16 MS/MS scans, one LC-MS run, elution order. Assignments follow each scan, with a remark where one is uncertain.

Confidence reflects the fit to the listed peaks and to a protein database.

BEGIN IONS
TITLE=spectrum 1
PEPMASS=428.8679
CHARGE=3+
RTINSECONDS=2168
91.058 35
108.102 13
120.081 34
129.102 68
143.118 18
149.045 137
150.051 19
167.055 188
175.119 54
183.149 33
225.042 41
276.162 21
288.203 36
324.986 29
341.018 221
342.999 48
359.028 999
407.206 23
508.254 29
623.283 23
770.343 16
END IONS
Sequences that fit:
#1 EQEKFDTMTR (0.90)
Mods: none | Share of listed intensity explained: 10% | Protein: DEAD-box ATP-dependent RNA helicase CshA (cshA, P0A4D7) | Protein's organism: Streptococcus pneumoniae
Fragment ions:
175.119: y1
276.162: y2
407.206: y3
508.254: y4
623.283: y5
770.343: y6
120.081: immonium F

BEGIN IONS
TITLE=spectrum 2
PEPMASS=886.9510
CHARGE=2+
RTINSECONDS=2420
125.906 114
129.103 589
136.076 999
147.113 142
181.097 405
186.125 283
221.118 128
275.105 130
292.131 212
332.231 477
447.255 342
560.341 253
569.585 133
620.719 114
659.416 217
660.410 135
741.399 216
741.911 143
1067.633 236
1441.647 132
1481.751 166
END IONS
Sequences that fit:
#1 YQGGDNAGHTIVIDGKK (0.90)
Mods: none | Share of listed intensity explained: 79% | Protein: Adenylosuccinate synthetase (purA, P65887) | Protein's organism: Streptococcus pneumoniae
Fragment ions:
147.113: y1
332.231: y3
447.255: y4
560.341: y5
659.416: y6
1067.633: y10
1481.751: y15
741.399: y15++
292.131: b2
1441.647: b14
129.103: y1-H2O
275.105: b2-NH3
186.125: internal-GK
136.076: immonium Y

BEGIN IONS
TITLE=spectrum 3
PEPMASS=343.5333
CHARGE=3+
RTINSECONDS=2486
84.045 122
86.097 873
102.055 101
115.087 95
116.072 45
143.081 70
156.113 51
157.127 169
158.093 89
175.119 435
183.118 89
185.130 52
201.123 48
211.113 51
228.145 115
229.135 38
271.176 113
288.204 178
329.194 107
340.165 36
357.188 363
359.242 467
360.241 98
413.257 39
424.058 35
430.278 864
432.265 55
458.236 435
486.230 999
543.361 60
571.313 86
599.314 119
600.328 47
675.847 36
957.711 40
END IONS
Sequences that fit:
#1 RAEEIAALR (0.99)
Mods: none | Share of listed intensity explained: 86% | Protein: Small ribosomal subunit protein uS5 (rpsE, P66581) | Protein's organism: Streptococcus pneumoniae
Fragment ions:
175.119: y1
288.204: y2
359.242: y3
430.278: y4
543.361: y5
228.145: b2
357.188: b3
486.230: b4
599.314: b5
158.093: y1-NH3
271.176: y2-NH3
340.165: b3-NH3
329.194: a3
458.236: a4
115.087: internal-AA-CO
143.081: internal-AA
185.130: internal-IA
84.045: immonium E-H2O
86.097: immonium L/I
102.055: immonium E

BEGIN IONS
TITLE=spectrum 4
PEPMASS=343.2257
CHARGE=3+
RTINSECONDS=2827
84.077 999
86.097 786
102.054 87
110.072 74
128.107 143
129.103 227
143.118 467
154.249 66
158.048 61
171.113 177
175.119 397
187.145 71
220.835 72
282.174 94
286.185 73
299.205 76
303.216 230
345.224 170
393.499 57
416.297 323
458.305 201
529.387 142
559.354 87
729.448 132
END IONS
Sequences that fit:
#1 KGIAEILKR (0.99)
Mods: none | Share of listed intensity explained: 55% | Protein: Small ribosomal subunit protein uS8 (rpsH, P66632) | Protein's organism: Streptococcus pneumoniae
Fragment ions:
175.119: y1
303.216: y2
416.297: y3
529.387: y4
729.448: y6
299.205: b3
286.185: y2-NH3
143.118: internal-GI-CO
171.113: internal-GI
86.097: immonium L/I
102.054: immonium E

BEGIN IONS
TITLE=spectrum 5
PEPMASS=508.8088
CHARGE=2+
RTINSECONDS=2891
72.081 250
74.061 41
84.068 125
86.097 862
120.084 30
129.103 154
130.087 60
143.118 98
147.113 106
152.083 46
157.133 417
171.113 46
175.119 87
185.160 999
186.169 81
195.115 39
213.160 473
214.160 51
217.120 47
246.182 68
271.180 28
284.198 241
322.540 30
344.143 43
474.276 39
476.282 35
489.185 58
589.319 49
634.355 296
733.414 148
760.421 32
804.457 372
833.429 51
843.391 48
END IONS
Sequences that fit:
#1 VIAVGTTSIR (0.99)
Mods: none | Share of listed intensity explained: 54% | Protein: S-adenosylmethionine:tRNA ribosyltransferase-isomerase (queA, Q97Q15) | Protein's organism: Streptococcus pneumoniae
Fragment ions:
175.119: y1
476.282: y4
634.355: y6
733.414: y7
804.457: y8
213.160: b2
284.198: b3
271.180: y2-NH3
143.118: internal-AV-CO
171.113: internal-AV
72.081: immonium V
74.061: immonium T
86.097: immonium L/I

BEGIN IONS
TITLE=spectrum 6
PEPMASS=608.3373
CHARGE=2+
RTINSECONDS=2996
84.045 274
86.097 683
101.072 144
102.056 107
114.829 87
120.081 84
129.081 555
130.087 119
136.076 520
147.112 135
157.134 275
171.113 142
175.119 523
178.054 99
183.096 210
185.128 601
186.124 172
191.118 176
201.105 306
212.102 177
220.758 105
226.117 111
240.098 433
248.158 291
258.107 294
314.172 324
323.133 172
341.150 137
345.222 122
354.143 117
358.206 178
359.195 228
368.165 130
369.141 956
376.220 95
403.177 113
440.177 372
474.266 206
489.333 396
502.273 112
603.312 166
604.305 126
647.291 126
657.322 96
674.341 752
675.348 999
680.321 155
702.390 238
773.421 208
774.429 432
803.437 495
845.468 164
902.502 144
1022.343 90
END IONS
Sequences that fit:
#1 LAEVTSINVNR (0.99)
Mods: none | Share of listed intensity explained: 26% | Protein: DNA repair protein RadA (radA, Q8DRP0) | Protein's organism: Streptococcus pneumoniae
Fragment ions:
175.119: y1
502.273: y4
702.390: y6
803.437: y7
902.502: y8
185.128: b2
314.172: b3
157.134: a2
84.045: immonium E-H2O
86.097: immonium L/I
102.056: immonium E

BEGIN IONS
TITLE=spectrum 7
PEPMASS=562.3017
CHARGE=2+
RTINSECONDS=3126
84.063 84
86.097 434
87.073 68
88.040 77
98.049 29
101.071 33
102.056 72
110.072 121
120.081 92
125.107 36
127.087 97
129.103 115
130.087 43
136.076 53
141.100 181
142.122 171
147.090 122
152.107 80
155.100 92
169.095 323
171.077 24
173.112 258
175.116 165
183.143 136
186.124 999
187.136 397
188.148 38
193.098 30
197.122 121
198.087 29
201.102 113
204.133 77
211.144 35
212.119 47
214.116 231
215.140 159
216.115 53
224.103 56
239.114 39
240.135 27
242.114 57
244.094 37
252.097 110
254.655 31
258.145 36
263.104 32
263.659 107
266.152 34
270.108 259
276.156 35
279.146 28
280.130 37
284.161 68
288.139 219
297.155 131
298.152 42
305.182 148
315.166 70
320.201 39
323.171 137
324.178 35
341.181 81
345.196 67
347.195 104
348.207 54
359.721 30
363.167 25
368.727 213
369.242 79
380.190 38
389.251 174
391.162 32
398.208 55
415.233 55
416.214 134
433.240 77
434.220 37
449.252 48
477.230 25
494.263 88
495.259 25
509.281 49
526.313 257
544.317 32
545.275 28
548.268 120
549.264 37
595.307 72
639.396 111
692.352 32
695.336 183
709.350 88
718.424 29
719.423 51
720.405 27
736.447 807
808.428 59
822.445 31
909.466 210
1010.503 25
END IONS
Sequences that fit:
#1 LTSLNTFAEK (0.90)
Mods: none | Share of listed intensity explained: 16% | Protein: Probable purine biosynthesis transcriptional regulator PurR (purR, P65832) | Protein's organism: Streptococcus pneumoniae
Fragment ions:
276.156: y2
347.195: y3
494.263: y4
595.307: y5
298.152: y5++
709.350: y6
822.445: y7
909.466: y8
1010.503: y9
215.140: b2
129.103: y1-H2O
130.087: y1-NH3
258.145: y2-H2O
477.230: y4-NH3
284.161: b3-H2O
86.097: immonium L/I
102.056: immonium E
120.081: immonium F

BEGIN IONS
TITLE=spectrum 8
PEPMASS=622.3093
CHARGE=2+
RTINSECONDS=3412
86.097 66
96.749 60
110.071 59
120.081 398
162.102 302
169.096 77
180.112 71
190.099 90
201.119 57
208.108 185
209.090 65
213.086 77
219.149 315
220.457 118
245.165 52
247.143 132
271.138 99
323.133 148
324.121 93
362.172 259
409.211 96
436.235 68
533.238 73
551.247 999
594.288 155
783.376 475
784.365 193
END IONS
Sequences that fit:
#1 FVDVPGYGYAR (0.90)
Mods: none | Share of listed intensity explained: 33% | Protein: Probable GTP-binding protein EngB (engB, P64072) | Protein's organism: Streptococcus pneumoniae
Fragment ions:
783.376: y7
247.143: b2
362.172: b3
219.149: a2
120.081: immonium F

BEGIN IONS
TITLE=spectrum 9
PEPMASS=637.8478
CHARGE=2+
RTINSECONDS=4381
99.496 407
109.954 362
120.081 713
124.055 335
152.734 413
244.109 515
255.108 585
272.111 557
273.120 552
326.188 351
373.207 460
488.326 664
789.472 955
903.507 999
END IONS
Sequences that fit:
#1 GGGTVNGMISLLR (0.90)
Mods: none | Share of listed intensity explained: 48% | Protein: Probable purine biosynthesis transcriptional regulator PurR (purR, P65832) | Protein's organism: Streptococcus pneumoniae
Fragment ions:
488.326: y4
789.472: y7
903.507: y8
273.120: b4
255.108: b4-H2O

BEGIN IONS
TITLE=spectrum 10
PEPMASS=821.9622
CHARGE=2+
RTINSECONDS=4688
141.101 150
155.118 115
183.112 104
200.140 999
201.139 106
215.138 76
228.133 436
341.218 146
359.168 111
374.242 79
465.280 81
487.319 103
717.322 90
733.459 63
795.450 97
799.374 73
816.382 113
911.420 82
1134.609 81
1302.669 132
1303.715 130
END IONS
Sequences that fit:
#1 NILPATGNEFVINIK (0.90)
Mods: none | Share of listed intensity explained: 57% | Protein: Amino acid ABC transporter, amino acid-binding protein/permease protein (SP_0453, A0A0H2UNP9) | Protein's organism: Streptococcus pneumoniae
Fragment ions:
374.242: y3
487.319: y4
733.459: y6
1134.609: y10
228.133: b2
341.218: b3
200.140: a2

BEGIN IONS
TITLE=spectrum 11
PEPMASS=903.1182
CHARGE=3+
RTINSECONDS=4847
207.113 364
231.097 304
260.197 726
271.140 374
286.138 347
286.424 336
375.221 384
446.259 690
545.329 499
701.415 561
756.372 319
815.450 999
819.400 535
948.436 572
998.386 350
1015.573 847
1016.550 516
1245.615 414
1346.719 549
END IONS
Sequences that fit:
#1 YANKNDLEIDNATTESINGVVADLK (0.90)
Mods: none | Share of listed intensity explained: 80% | Protein: Cell shape-determining protein (SP_1548, A0A0H2UR15) | Protein's organism: Streptococcus pneumoniae
Fragment ions:
260.197: y2
375.221: y3
446.259: y4
545.329: y5
701.415: y7
815.450: y8
1015.573: y10
1346.719: y13
819.400: b7
948.436: b8
207.113: a2
231.097: internal-TE
271.140: internal-NGV
286.138: internal-VAD

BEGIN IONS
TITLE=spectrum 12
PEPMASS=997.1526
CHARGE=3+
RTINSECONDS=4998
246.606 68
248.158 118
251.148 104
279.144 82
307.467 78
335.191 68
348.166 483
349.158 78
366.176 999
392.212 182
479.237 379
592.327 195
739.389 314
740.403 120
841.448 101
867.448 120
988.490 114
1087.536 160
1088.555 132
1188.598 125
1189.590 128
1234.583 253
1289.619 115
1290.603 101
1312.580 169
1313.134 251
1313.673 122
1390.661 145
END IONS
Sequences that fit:
#1 DIHPEYRPVVFMDTTTGYQFLSGSTK (0.90)
Mods: none | Share of listed intensity explained: 70% | Protein: Large ribosomal subunit protein bL31B (rpmE2, P66200) | Protein's organism: Streptococcus pneumoniae
Fragment ions:
248.158: y2
335.191: y3
392.212: y4
479.237: y5
592.327: y6
739.389: y7
867.448: y8
1087.536: y10
1188.598: y11
1289.619: y12
1390.661: y13
366.176: b3
348.166: b3-H2O
1189.590: b10-NH3
1290.603: b22-H2O++
251.148: internal-IH

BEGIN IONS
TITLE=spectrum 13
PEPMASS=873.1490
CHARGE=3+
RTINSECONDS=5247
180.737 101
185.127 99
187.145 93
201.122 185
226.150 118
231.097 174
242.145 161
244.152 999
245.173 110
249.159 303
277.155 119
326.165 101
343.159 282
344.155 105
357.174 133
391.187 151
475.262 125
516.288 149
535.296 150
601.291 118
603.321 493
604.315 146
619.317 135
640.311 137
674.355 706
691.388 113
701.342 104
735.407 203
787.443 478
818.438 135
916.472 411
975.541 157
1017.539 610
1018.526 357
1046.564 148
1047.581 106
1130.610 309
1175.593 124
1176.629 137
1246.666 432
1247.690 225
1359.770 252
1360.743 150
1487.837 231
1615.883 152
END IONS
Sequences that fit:
#1 SLGGAVLHPTIEALQLTEIASLNNR (0.90)
Mods: none | Share of listed intensity explained: 46% | Protein: NAD kinase (nadK, P65779) | Protein's organism: Streptococcus pneumoniae
Fragment ions:
516.288: y4
603.321: y5
674.355: y6
787.443: y7
916.472: y8
1017.539: y9
1130.610: y10
201.122: b2
735.407: b8
1246.666: b13
1359.770: b14
1487.837: b15
185.127: internal-AL
231.097: internal-TE

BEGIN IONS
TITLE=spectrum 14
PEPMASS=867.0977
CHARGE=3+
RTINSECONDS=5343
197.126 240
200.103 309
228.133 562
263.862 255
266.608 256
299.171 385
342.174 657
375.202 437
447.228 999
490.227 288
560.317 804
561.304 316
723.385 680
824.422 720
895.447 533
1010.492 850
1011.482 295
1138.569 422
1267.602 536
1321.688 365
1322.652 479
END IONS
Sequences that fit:
#1 INNLFFENAGLVEQDATYLSNAR (0.90)
Mods: none | Share of listed intensity explained: 69% | Protein: tRNA modification GTPase MnmE (mnmE, Q97R24) | Protein's organism: Streptococcus pneumoniae
Fragment ions:
447.228: y4
560.317: y5
723.385: y6
824.422: y7
895.447: y8
1010.492: y9
1138.569: y10
1267.602: y11
228.133: b2
342.174: b3
375.202: internal-NLF

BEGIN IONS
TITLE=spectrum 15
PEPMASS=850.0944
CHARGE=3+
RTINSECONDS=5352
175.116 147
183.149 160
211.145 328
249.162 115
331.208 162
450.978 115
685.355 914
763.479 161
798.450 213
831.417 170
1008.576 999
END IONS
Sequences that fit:
#1 GYGIMNHTFDQYLPLIPGEIGGR (0.60)
Fragment ions:
175.116: y1
685.355: y7
798.450: y8
1008.576: y10
183.149: internal-LP-CO
211.145: internal-LP

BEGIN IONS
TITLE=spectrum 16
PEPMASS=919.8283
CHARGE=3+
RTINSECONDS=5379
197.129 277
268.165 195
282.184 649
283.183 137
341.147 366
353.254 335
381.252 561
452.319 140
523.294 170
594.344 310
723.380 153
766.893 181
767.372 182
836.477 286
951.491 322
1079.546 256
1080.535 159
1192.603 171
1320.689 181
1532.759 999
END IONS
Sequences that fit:
#1 VPALVTTLSTELPDQLQDLEAGYRK (0.90)
Mods: none | Share of listed intensity explained: 90% | Protein: Septation ring formation regulator EzrA (ezrA, Q97RK0) | Protein's organism: Streptococcus pneumoniae
Fragment ions:
523.294: y4
594.344: y5
723.380: y6
836.477: y7
951.491: y8
1079.546: y9
1320.689: y11
1532.759: y13
766.893: y13++
197.129: b2
268.165: b3
381.252: b4
1080.535: y19-NH3++
353.254: a4
282.184: internal-PAL
341.147: internal-PDQ

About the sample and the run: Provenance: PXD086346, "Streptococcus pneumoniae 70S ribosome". Sample organism: Streptococcus pneumoniae TIGR4. Conditions of this sample: strain: TIGR4; material: purified 70S ribosome; extract: in-gel trypsin digest, three gel slices. The enzyme used for digestion was trypsin. Which instrument? Q Exactive HF.